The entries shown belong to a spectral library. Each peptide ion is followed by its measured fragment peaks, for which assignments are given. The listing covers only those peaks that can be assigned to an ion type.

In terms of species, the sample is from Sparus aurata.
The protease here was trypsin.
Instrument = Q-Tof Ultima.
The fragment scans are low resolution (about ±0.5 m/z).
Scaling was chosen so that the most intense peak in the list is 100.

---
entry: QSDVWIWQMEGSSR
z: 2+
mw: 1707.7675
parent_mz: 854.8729
mz: [1493.72, 1378.69, 1279.62, 1093.54, 980.45, 962.44, 794.37, 776.36, 711.37, 666.31, 616.29, 599.27, 598.28, 535.26, 430.21, 412.20, 406.22, 402.21, 331.14, 313.12, 216.10]
rel_int: [7, 8, 51, 53, 100, 4, 26, 9, 5, 22, 5, 26, 6, 12, 11, 16, 30, 7, 21, 26, 7]
annotation: ["y12", "y11", "y10", "y9", "y8", "y8-H2O", "y7", "y7-H2O", "b6-H2O", "y6", "b5", "b5-NH3", "b5-H2O", "y5", "b4", "b4-H2O", "y4", "a4", "b3", "b3-H2O", "b2"]
ID confidence: 0.99

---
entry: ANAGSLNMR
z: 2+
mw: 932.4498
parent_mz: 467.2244
mz: [845.44, 748.42, 677.38, 659.37, 620.35, 533.32, 420.23, 403.20, 306.18, 297.14, 289.15, 288.22, 240.13, 186.10, 175.13, 169.07, 158.10]
rel_int: [11, 89, 100, 13, 58, 51, 63, 45, 31, 12, 30, 13, 18, 40, 31, 13, 11]
annotation: ["y8-NH3", "y7", "y6", "y6-H2O", "y5", "y4", "y3", "y3-NH3", "y2", "b4-NH3", "y2-NH3", "y2-H2O", "b3-NH3", "b2", "y1", "b2-NH3", "a2 or y1-NH3"]
ID confidence: 0.99